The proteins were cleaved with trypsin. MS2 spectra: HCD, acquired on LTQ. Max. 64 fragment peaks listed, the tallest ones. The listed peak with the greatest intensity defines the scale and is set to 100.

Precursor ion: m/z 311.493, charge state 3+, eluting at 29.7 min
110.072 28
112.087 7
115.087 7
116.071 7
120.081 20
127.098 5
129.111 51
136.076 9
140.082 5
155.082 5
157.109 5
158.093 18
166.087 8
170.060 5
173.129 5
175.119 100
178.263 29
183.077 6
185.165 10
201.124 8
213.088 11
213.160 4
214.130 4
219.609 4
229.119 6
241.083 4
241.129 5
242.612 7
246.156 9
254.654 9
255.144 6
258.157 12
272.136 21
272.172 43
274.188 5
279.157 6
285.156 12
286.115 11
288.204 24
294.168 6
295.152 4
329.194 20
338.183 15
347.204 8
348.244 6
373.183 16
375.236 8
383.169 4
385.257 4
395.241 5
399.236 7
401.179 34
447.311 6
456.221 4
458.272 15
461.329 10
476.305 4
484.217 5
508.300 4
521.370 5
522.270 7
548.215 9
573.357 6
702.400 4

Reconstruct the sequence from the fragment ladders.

Precursor m/z 311.493, charge 3+, neutral mass 931.457 Da.

The y-ion series, read from the C-terminus, with a start of 19.018 (water plus a proton):
y1 175.119: +156.101 = R
y2 272.172: +97.053 = P
y3 385.257: +113.085 = L/I
Beyond the last y ion, up to the whole peptide (MH+): 547.21 = an open gap

The b series goes from the N-terminus, and its starting value is a proton (1.007):
b2 272.136: +271.129 = a gap that fits D + R (order open)
b3 401.179: +129.043 = E
b4 548.215: +147.036 = M(+15.99)
Delta (MH+ - H2O - last b): 366.24 = an open gap

Partial sequence: <271.129>EM[+15.9949]LPR. Mass does not tell L from I, so L stands for either.

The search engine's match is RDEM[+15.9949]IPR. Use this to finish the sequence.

The gap of 271.129 is RD, calculated 271.128.
The peptide's calculated mass is 931.455 Da.

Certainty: 99%
Annotation: y1 (175.119) | y2 (272.172) | b3 (401.179) | b2 (272.136) | y1-NH3 (158.093) | a3 (373.183) | b4 (548.215) | imm. R-NH3 (112.087) | y2-NH3 (255.144) | b4-CH4SO (484.217) | y1-H2O (157.109) | b3-H2O (383.169) | y3 (385.257)